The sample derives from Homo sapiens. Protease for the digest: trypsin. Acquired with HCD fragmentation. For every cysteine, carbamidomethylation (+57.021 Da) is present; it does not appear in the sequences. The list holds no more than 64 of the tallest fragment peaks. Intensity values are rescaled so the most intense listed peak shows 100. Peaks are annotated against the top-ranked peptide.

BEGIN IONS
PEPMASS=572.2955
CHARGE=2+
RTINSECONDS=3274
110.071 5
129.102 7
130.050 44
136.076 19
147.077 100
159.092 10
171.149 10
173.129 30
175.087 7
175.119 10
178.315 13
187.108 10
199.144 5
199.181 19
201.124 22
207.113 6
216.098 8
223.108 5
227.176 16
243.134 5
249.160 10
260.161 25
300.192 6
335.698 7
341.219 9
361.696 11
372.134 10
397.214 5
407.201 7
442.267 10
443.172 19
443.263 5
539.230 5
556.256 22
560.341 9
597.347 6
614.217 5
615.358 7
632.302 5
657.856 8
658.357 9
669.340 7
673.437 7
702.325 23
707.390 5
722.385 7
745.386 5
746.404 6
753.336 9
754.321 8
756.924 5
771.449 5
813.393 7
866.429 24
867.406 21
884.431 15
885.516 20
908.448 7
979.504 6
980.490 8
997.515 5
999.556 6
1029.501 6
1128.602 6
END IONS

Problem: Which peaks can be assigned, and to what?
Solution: 147.077 y(1) +Q, 260.161 y(2) +L, 702.325 y(6), 227.176 b(2) +IL, 341.219 b(3) +N, 442.267 b(4) +T, 813.393 b(7) +PNC, 884.431 b(8) +A, 997.515 b(9) +L, 130.050 y(1)-NH3, 243.134 y(2)-NH3, 867.406 b(8)-NH3, 979.504 b(9)-H2O, 980.490 b(9)-NH3, 199.181 a(2), 216.098 int(NT), 372.134 int(PNC), 443.172 int(PNCA), 556.256 int(PNCAL)

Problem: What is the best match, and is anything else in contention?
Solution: ILNTPNCALQ
P(correct): 99%